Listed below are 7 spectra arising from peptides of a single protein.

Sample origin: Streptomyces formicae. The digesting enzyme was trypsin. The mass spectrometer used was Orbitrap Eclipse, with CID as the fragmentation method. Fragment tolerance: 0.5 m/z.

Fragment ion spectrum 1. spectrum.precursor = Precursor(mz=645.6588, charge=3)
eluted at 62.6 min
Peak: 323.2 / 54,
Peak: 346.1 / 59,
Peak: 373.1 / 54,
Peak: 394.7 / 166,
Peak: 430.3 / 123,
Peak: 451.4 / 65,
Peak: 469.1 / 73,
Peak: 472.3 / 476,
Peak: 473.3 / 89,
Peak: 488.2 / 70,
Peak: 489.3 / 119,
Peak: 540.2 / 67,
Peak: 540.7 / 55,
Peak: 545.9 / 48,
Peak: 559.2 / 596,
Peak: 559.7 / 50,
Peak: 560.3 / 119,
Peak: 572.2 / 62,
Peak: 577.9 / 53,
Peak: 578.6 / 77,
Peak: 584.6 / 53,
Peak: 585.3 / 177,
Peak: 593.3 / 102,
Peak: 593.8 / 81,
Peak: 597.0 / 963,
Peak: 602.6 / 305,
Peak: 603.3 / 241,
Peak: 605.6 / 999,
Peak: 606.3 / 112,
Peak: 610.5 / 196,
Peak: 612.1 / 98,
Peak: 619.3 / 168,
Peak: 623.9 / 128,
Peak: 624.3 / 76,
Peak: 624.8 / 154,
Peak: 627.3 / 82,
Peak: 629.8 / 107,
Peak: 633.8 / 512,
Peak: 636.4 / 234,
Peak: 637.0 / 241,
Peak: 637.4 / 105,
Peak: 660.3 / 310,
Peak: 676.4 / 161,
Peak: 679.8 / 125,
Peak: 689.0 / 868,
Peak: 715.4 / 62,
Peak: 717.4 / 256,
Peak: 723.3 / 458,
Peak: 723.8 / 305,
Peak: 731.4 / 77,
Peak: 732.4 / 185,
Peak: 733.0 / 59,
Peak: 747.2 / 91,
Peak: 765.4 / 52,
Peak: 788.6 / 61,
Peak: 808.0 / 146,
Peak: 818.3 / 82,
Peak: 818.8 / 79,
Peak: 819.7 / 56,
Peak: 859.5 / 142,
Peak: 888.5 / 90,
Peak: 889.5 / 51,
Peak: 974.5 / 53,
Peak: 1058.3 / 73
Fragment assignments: {"472.3": "y4", "473.3": "y4+i", "489.3": "b2", "559.2": "y5", "593.8": "b9-H2O(2+)", "602.6": "b9(2+)", "660.3": "y6", "679.8": "b11-H2O(2+)", "689.0": "b11(2+)", "717.4": "b4", "723.8": "y14(2+)", "731.4": "y7", "732.4": "b12(2+)", "859.5": "b6", "974.5": "b7"}
Possible sequences:
- (+304.21)-ALLDAADDDATSPAER (confidence 0.99)

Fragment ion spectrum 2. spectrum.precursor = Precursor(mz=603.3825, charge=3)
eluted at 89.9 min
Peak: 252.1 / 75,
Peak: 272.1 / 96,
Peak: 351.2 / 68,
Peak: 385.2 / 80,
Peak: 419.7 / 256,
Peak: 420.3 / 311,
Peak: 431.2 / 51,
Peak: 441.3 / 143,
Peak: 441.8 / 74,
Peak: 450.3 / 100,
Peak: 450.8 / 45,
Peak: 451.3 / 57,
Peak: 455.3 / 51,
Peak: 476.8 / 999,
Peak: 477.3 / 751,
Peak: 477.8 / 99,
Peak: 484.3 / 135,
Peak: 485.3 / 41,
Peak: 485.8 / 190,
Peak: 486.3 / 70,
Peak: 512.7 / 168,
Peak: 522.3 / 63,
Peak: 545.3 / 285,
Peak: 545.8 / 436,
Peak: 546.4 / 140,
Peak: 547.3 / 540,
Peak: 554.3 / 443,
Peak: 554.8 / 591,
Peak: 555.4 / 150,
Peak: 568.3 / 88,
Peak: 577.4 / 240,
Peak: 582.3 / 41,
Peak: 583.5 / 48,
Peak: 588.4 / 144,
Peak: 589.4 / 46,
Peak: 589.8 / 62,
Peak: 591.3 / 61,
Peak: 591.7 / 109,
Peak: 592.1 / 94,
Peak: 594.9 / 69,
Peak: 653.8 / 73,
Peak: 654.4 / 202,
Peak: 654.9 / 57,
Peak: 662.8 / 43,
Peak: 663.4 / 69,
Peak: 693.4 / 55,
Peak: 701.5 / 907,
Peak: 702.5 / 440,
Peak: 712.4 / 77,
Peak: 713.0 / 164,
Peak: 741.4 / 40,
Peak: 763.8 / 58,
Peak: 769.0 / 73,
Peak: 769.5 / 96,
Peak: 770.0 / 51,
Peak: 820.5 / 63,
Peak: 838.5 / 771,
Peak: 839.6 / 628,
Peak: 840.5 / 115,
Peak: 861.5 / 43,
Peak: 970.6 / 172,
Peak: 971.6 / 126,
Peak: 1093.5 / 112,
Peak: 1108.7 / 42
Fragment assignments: {"272.1": "y2", "385.2": "y3", "419.7": "y8(2+)", "450.3": "b6(2+)", "455.3": "y9(2+)", "476.8": "b7-H2O(2+)", "484.3": "y4", "485.3": "y4+i", "485.8": "b7(2+)", "545.3": "y11-H2O(2+)", "554.8": "y11(2+)", "583.5": "y5", "588.4": "b3", "589.4": "b3+i", "654.4": "b11-H2O(2+) or b11-NH3(2+)", "662.8": "b11(2+)", "701.5": "b4", "702.5": "b4+i", "712.4": "b12(2+)", "741.4": "y7", "769.0": "b13(2+)", "820.5": "y8-H2O", "838.5": "y8", "970.6": "b7", "971.6": "b7+i"}
Possible sequences:
- (+304.21)-GLLLPTAPGTVVLPR (confidence 0.99)

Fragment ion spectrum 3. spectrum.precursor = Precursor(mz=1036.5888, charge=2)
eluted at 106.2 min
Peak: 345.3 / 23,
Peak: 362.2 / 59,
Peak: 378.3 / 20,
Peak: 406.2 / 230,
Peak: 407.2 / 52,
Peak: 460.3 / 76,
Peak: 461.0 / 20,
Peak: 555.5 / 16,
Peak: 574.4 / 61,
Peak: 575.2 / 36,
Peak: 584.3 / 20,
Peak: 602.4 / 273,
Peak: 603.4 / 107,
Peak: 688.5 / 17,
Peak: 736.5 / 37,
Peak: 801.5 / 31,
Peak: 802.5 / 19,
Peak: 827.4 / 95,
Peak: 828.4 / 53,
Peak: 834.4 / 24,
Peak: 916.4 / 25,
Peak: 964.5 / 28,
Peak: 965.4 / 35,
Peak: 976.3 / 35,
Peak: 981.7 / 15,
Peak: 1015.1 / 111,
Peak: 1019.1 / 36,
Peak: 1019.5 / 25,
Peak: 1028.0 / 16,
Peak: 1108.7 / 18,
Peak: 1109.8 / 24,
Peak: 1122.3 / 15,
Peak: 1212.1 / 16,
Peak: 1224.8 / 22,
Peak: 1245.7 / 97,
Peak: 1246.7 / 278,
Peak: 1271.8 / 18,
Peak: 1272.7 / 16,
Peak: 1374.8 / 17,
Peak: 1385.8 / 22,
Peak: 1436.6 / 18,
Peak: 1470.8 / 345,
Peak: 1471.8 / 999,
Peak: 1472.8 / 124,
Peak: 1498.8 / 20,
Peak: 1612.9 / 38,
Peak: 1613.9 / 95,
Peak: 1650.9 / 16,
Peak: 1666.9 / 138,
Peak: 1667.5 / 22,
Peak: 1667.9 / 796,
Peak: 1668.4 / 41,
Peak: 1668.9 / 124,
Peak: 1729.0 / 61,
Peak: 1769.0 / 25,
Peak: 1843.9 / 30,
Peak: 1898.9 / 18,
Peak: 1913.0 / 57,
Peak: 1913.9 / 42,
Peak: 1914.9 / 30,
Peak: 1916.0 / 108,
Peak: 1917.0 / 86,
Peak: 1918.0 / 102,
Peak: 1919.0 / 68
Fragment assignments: {"345.3": "y3", "378.3": "a1", "406.2": "b1", "407.2": "b1+i", "460.3": "y4", "574.4": "a3", "575.2": "y5", "584.3": "b3-H2O", "602.4": "b3", "603.4": "b3+i", "801.5": "y7", "802.5": "y7+i", "827.4": "b5", "828.4": "b5+i", "834.4": "y15(2+)", "964.5": "y8", "1108.7": "b8", "1245.7": "y11", "1271.8": "b9", "1272.7": "b9+i", "1470.8": "y13", "1612.9": "b12", "1666.9": "y15"}
Possible sequences:
- (+304.21)-TPVPQPLAYLIDDVAR (confidence 0.99)

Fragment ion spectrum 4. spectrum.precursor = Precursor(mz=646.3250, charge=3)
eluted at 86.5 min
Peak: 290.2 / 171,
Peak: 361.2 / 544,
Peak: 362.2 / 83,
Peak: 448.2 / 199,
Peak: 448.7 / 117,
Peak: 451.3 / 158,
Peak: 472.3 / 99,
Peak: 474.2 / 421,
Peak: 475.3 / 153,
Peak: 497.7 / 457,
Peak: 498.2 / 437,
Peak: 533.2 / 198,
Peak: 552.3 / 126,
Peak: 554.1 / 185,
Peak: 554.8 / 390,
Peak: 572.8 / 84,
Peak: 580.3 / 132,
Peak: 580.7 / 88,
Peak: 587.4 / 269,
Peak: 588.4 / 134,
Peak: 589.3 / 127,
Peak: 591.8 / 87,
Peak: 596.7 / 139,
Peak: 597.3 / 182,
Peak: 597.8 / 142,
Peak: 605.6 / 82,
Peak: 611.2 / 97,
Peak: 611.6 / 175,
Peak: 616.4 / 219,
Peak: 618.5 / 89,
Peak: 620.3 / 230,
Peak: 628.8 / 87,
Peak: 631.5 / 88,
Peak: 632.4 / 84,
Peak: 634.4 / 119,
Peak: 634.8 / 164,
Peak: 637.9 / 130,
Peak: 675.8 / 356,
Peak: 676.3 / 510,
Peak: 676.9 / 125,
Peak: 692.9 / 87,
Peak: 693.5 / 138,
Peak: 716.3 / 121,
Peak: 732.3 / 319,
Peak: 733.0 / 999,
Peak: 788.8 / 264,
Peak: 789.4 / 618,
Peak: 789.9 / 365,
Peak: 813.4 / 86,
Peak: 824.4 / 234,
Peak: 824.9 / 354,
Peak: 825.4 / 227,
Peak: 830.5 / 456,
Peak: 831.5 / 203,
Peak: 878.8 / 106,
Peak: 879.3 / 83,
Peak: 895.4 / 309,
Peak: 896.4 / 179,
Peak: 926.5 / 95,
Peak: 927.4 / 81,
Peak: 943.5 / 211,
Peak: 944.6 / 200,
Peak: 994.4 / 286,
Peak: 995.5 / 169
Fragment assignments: {"290.2": "y2", "361.2": "y3", "362.2": "y3+i", "472.3": "y8(2+)", "474.2": "y4", "475.3": "y4+i", "580.3": "b2", "587.4": "y5", "588.4": "y5+i", "676.3": "b9(2+)", "716.3": "y6", "732.3": "b10(2+)", "789.4": "b11(2+)", "824.4": "b4", "824.9": "b12(2+)", "830.5": "y7", "831.5": "y7+i", "895.4": "b5", "896.4": "b5+i", "943.5": "y8", "994.4": "b6", "995.5": "b6+i"}
Possible sequences:
- (+304.21)-C(+57.02)DDEAVLNEILADR (confidence 0.99)

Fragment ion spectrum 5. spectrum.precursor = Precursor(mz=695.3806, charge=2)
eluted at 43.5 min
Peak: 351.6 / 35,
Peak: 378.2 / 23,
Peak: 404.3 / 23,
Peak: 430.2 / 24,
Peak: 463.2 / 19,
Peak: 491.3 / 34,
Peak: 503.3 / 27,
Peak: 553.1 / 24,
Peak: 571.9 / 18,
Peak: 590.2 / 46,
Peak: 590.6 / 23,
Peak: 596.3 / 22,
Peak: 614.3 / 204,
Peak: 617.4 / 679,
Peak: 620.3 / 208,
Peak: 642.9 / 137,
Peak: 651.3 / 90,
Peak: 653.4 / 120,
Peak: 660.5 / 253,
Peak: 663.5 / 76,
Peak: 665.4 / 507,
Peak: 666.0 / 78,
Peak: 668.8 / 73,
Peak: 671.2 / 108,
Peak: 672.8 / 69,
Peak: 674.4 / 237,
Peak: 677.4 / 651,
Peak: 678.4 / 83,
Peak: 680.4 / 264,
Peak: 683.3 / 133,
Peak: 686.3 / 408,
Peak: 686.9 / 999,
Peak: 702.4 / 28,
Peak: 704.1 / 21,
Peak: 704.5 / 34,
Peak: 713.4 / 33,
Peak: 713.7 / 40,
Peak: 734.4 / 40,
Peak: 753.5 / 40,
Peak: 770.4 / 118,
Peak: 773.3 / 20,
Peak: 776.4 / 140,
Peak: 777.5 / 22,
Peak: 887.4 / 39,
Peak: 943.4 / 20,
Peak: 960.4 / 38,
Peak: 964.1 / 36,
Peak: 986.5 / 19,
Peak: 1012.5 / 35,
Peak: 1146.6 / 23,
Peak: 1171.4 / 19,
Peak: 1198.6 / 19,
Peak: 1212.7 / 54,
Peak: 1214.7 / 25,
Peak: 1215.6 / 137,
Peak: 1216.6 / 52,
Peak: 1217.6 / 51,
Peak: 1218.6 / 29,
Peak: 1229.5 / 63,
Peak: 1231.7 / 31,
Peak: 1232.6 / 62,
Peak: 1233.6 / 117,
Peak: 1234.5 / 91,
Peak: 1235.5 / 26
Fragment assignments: {"430.2": "y4", "463.2": "a1", "491.3": "b1", "596.3": "y6-H2O", "614.3": "y6", "620.3": "b2", "686.3": "p-H2O(2+)", "770.4": "y7", "776.4": "b3", "777.5": "b3+i", "960.4": "b5", "1198.6": "b8-NH3", "1215.6": "b8", "1216.6": "b8+i"}
Possible sequences:
- (+304.21)-WERPSPASR (confidence 0.98)

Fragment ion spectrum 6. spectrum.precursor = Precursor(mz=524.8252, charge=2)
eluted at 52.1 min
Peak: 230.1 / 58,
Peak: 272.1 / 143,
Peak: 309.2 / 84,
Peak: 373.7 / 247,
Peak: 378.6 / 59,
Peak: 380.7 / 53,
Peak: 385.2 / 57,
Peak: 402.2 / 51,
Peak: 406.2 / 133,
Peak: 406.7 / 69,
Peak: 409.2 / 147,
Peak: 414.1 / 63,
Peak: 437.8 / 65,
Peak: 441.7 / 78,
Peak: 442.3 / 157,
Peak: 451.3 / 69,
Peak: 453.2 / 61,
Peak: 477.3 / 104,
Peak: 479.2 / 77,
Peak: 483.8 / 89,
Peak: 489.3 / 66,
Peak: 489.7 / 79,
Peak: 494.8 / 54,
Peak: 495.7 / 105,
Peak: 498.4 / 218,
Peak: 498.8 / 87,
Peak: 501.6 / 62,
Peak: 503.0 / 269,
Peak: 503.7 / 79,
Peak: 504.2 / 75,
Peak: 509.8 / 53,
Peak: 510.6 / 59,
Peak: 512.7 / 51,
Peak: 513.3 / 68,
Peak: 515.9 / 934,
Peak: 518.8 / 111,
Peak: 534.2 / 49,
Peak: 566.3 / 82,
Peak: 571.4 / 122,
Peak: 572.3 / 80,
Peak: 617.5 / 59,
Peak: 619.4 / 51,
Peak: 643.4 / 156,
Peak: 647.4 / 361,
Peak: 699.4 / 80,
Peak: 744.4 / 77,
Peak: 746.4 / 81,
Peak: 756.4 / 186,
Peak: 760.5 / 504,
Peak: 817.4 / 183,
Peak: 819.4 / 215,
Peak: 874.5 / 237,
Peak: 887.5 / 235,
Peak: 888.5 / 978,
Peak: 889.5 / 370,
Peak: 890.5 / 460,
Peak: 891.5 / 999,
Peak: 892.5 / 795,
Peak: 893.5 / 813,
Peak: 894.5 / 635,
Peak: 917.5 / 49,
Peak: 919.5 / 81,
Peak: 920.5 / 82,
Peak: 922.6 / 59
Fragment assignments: {"272.1": "y3-NH3", "385.2": "y4-NH3", "402.2": "y4", "406.2": "b1", "477.3": "b2", "498.4": "y5-NH3", "515.9": "p-H2O(2+)", "534.2": "b3", "572.3": "y6", "619.4": "a4", "643.4": "y7", "647.4": "b4", "760.5": "b5", "817.4": "b6", "874.5": "b7"}
Possible sequences:
- (+304.21)-TAGLIGGR (confidence 0.99)

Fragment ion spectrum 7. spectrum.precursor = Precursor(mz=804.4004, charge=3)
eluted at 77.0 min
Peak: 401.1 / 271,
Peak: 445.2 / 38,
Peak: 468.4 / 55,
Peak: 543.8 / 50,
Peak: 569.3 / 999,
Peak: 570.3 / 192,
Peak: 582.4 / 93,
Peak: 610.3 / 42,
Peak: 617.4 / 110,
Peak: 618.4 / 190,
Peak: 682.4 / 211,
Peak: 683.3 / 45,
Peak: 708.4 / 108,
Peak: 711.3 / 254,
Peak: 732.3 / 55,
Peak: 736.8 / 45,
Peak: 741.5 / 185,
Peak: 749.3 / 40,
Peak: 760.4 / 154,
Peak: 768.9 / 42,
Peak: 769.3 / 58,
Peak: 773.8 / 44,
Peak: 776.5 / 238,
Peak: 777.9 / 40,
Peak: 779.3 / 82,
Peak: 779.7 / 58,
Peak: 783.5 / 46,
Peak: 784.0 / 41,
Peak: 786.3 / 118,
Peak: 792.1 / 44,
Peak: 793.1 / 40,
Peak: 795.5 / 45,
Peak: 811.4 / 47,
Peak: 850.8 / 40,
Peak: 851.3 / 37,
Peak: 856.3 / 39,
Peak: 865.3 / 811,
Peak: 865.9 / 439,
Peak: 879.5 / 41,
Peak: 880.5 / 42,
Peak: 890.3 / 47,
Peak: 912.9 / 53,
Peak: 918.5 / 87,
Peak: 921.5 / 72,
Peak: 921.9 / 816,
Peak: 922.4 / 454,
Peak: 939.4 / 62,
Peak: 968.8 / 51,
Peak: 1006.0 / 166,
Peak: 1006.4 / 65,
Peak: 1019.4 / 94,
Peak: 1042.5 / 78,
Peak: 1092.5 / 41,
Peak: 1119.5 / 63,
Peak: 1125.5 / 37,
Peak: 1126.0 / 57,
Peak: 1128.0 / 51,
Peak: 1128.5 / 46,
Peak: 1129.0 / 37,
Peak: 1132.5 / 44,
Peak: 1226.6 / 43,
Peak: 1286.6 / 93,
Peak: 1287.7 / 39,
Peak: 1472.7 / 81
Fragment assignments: {"401.1": "y3", "468.4": "b1", "569.3": "y5", "570.3": "y5+i", "582.4": "a3", "610.3": "b3", "682.4": "y6", "683.3": "y6+i", "711.3": "b4", "736.8": "b10(2+)", "811.4": "y7", "850.8": "y14(2+)", "865.3": "b12(2+)", "879.5": "b6", "912.9": "b13-H2O(2+)", "921.5": "y8-H2O", "921.9": "b13(2+)", "939.4": "y8", "1006.0": "b15(2+)", "1042.5": "b7", "1125.5": "y9", "1286.6": "b9", "1287.7": "b9+i", "1472.7": "b10"}
Possible sequences:
- (+304.21)-YAATPAYDEWQELPAPER (confidence 0.99)

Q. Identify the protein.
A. Putative DNA-binding protein (KY5_3644, A0A291QAL0).

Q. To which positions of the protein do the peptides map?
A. GLLLPTAPGTVVLPR (260-274), YAATPAYDEWQELPAPER (384-401), TAGLIGGR (415-422), WERPSPASR (472-480), ALLDAADDDATSPAER (511-526), TPVPQPLAYLIDDVAR (615-630), CDDEAVLNEILADR (646-659).

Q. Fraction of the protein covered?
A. 11% of the sequence (96 out of 838 residues).